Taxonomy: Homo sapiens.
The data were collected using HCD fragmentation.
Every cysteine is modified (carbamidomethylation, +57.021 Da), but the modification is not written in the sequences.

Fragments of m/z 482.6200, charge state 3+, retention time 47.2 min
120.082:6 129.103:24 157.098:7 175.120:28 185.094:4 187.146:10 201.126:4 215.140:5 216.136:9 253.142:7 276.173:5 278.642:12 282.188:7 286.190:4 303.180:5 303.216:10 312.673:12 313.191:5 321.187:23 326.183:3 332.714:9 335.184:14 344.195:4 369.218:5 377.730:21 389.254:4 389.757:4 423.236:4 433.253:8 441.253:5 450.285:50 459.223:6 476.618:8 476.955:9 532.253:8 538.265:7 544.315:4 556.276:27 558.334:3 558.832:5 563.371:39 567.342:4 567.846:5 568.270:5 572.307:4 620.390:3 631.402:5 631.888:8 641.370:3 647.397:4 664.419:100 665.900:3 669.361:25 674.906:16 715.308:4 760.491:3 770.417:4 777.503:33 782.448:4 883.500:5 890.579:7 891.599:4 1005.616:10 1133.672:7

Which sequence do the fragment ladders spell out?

The precursor's neutral mass is 1444.838 Da, given m/z 482.6200 and charge 3+.

y-ion series, C-terminus onward, starting at 19.018 (water plus a proton):
y1 175.120: +156.102 = R
y2 303.216: +128.096 = K
y3 450.285: +147.069 = F
y4 563.371: +113.086 = L/I
y5 664.419: +101.048 = T
y6 777.503: +113.084 = L/I
y8 1005.616: +228.113 = a gap consistent with D + L/I, or E + V, or M + P
y9 1133.672: +128.056 = Q
From: last y ion; to: whole peptide (MH+); difference: 312.17 = a gap that this step does not resolve

The b-ion series, read from the N-terminus, with a start of 1.007 (one proton):
b2 185.094: +184.087 = a gap consistent with P + S
b3 313.191: +128.097 = K
b4 441.253: +128.062 = Q
b5 556.276: +115.023 = D
b6 669.361: +113.085 = L/I
b7 782.448: +113.087 = L/I
b8 883.500: +101.052 = T

Result: [184.087]KQDLLTLFKR, incomplete where a mass is shown. Any L could be I.

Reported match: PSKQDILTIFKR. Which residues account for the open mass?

The gap of 184.087 is PS, calculated 184.085.
Whole peptide: calculated 1444.840 Da, measured 1444.838.

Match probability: 90%
Ions assigned: y1 175.120, y2 303.216, y3 450.285, y4 563.371, y4^2+ 282.188, y5 664.419, y5^2+ 332.714, y6 777.503, y6^2+ 389.254, y8 1005.616, y9 1133.672, y9^2+ 567.342, y11^2+ 674.906, b2 185.094, b3 313.191, b3^2+ 157.098, b4 441.253, b5 556.276, b5^2+ 278.642, b6 669.361, b6^2+ 335.184, b7 782.448, b8 883.500, y2-NH3 286.190, y5-NH3 647.397, y9-H2O^2+ 558.334, y9-NH3^2+ 558.832, y11-H2O^2+ 665.900, b4-H2O 423.236, b5-H2O 538.265, b6-H2O^2+ 326.183, a6 641.370, prec-H2O^3+ 476.618, internal LT-CO 187.146, internal LT 215.140, internal SK 216.136, internal FK 276.173, internal SKQ 344.195, internal SKQD 459.223, F immonium 120.082, prec-H2O^3+ iso1 476.955, y9^2+ iso1 567.846